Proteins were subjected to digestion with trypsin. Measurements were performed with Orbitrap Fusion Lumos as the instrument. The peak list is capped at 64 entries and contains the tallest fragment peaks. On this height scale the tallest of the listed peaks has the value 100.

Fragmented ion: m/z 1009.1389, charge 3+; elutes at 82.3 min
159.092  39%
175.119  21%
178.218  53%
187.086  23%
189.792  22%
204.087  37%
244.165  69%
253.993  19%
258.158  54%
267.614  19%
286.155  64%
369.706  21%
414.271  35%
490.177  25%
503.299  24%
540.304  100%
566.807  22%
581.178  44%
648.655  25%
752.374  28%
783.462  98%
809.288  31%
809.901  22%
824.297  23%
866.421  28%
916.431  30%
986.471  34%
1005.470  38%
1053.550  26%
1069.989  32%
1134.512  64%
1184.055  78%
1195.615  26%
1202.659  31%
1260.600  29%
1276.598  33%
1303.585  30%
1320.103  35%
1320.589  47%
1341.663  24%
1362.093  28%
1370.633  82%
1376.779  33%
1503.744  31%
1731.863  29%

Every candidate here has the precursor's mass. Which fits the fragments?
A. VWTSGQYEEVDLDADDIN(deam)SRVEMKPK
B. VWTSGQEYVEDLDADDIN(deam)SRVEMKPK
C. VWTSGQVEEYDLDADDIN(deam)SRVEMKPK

Option C, VWTSGQVEEYDLDADDIN(deam)SRVEMKPK.

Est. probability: 0.85
Identified fragments:
244.165  y2
503.299  y4
1202.659  y10
1503.744  y13
752.374  y13++
809.901  y14++
1731.863  y15
866.421  y15++
1005.470  y17++
1069.989  y18++
1134.512  y19++
1184.055  y20++
1276.598  y22++
1320.103  y23++
1370.633  y24++
286.155  b2
258.158  a2
159.092  imm W